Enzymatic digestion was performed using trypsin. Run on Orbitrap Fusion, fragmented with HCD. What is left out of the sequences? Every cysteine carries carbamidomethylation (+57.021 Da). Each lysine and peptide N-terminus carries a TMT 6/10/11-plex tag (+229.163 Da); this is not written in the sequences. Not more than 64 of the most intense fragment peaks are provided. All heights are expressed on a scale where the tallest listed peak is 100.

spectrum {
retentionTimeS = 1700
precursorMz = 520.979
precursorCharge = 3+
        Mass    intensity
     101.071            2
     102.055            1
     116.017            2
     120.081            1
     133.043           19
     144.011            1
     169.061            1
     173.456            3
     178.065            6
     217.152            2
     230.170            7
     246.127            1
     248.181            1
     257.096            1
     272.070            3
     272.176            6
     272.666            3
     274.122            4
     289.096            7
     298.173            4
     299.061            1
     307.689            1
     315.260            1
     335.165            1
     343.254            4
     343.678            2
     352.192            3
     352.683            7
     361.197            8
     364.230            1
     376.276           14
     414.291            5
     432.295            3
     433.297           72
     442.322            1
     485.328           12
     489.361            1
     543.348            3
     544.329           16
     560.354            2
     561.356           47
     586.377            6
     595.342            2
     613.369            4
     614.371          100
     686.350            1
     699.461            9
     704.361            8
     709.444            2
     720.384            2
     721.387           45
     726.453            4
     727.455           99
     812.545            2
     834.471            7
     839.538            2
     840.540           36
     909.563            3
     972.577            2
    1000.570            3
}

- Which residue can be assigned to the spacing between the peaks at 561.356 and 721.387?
  Observed difference: 160.031. Matching residue: cysteine (C) with carbamidomethylation. Residue mass: 160.031.

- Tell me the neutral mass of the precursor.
  1559.915 Da, from (m/z − 1.00728) × 3.

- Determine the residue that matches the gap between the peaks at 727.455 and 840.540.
  Measured gap 113.085 versus residue mass 113.084: a match to leucine or isoleucine (L/I).

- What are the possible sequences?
  LAAEILCQGK
Confidence: 0.99

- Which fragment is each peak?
  m/z 614.371: b4
m/z 727.455: b5
m/z 433.297: y2
m/z 561.356: y3
m/z 721.387: y4
m/z 840.540: b6
m/z 133.043: imm. C(cam)
m/z 544.329: y3-NH3
m/z 376.276: y1
m/z 485.328: b3
m/z 699.461: a5
m/z 704.361: y4-NH3
m/z 361.197: y4++
m/z 230.170: cleaved tag
m/z 352.683: y4-NH3++
m/z 289.096: internal CQ
m/z 834.471: y5
m/z 586.377: a4
m/z 414.291: b2
m/z 343.254: b1
m/z 274.122: internal LC
m/z 1000.570: b7
m/z 272.666: y3-NH3++
m/z 543.348: y3-H2O
m/z 101.071: imm. Q
m/z 709.444: b5-H2O
m/z 812.545: a6
m/z 217.152: y2++
m/z 972.577: a7
m/z 246.127: internal LC-CO
m/z 102.055: imm. E
m/z 315.260: a1

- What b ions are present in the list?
  b1, b2, b3, b4, b5, b6 and b7.

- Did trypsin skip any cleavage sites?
  The peptide contains none.

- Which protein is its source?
  Interferon-inducible GTPase 5 (IRGC, Q6NXR0), residues 152 to 161.

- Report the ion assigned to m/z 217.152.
  The peak at m/z 217.152 is y2++: the last 2 residues (GK), charge 2+.